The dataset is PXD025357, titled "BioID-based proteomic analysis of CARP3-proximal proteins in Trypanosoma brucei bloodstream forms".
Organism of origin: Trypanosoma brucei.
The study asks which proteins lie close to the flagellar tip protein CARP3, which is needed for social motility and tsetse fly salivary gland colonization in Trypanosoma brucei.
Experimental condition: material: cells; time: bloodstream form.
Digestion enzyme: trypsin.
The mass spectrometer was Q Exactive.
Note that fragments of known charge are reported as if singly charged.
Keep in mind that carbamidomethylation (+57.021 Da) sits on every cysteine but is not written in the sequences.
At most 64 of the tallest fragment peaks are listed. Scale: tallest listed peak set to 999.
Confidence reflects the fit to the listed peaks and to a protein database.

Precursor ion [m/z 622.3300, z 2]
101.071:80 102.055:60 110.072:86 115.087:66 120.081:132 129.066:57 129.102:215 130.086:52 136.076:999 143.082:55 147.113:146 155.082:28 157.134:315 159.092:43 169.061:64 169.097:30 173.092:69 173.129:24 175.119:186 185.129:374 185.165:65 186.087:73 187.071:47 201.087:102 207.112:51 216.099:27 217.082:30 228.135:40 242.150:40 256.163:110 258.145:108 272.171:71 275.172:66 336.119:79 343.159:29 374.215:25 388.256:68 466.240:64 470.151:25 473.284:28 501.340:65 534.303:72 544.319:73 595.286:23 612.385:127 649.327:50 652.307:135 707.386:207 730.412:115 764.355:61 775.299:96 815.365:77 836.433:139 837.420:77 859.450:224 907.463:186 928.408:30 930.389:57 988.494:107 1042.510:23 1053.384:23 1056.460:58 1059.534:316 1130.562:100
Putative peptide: LAAEENDLLQK [0.99]
Mods: none; Molecular formula: C53H90N14O20; Calculated mass: 1242.6456 Da; Intensity explained: 39%; Cleavages seen: 9 of 10; Taxon: Trypanosoma brucei; Precursor neutral mass: 1242.645 Da; Order not fixed by the main ion series: N6-D7
Peaks accounted for:
- y1, 147.113
- y2, 275.172
- y3, 388.256
- y4, 501.340
- y6, 730.412
- y7, 859.450
- y8, 988.494
- y9, 1059.534
- y10, 1130.562
- b2, 185.129
- b3, 256.163
- y1-H2O, 129.102
- y1-NH3, 130.086
- y2-NH3, 258.145
- y9-NH3, 1042.510
- a2, 157.134
- int(NDL), 343.159
- Imm-Q, 101.071
- Imm-E, 102.055